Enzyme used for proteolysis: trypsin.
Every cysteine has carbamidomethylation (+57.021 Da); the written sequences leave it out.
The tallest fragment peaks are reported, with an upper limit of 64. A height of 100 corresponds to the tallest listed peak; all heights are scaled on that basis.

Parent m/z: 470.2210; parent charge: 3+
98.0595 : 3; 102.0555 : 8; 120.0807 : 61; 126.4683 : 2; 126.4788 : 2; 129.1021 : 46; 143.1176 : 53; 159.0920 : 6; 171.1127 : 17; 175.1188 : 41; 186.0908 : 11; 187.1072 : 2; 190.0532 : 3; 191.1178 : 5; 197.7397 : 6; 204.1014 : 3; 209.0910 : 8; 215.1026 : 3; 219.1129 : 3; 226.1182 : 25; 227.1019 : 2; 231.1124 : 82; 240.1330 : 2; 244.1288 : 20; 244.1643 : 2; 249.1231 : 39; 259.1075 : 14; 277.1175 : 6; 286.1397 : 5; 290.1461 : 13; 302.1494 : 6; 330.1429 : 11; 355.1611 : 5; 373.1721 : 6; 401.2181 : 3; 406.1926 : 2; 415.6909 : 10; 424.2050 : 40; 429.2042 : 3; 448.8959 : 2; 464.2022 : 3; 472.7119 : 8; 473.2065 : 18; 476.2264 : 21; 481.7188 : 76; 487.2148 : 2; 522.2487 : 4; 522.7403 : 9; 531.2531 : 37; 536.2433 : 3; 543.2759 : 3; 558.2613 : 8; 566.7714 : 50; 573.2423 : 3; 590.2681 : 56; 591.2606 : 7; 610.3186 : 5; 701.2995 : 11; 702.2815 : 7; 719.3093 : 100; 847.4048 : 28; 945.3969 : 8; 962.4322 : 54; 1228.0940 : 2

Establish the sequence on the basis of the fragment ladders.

The precursor sits at m/z 470.2210 with charge 3+, so the neutral mass is 1407.641 Da.

We read the y series from the C-terminus, starting from water plus a proton (19.018):
y1 175.1188: +156.1010 = R
y2 290.1461: +115.0273 = D
y3 476.2264: +186.0803 = W
y4 590.2681: +114.0417 = N
y5 719.3093: +129.0412 = E
y6 847.4048: +128.0955 = K
y7 962.4322: +115.0274 = D
From: last y ion; to: whole peptide (MH+); difference: 446.22 = an unread stretch

What the steps support is {446.22}DKENWDR; they leave the rest open.

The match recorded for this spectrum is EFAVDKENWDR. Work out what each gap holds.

- EFAV: calculated 446.217, observed 446.22
Its calculated mass is 1407.642 Da, and the precursor gives 1407.641.

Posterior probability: 0.99
What each peak is: 102.0555 a1+, 120.0807 imm(F), 143.1176 AV-CO internal, 159.0920 imm(W), 171.1127 AV internal, 175.1188 y1+, 187.1072 VD-CO internal, 191.1178 FA-CO internal, 215.1026 VD internal, 219.1129 FA internal, 244.1288 DK internal, 249.1231 a2+, 259.1075 b2-H2O+, 277.1175 b2+, 286.1397 AVD internal, 290.1461 y2+, 330.1429 b3-H2O+, 355.1611 DKE-H2O internal, 373.1721 DKE internal, 415.6909 y6-NH3++, 424.2050 y6++, 472.7119 y7-H2O++, 473.2065 y7-NH3++, 476.2264 y3+, 481.7188 y7++, 487.2148 DKEN internal, 522.2487 y8-H2O++, 522.7403 y8-NH3++, 531.2531 y8++, 558.2613 y9-NH3++, 566.7714 y9++, 573.2423 y4-NH3+, 590.2681 y4+, 701.2995 y5-H2O+, 702.2815 y5-NH3+, 719.3093 y5+, 847.4048 y6+, 945.3969 y7-NH3+, 962.4322 y7+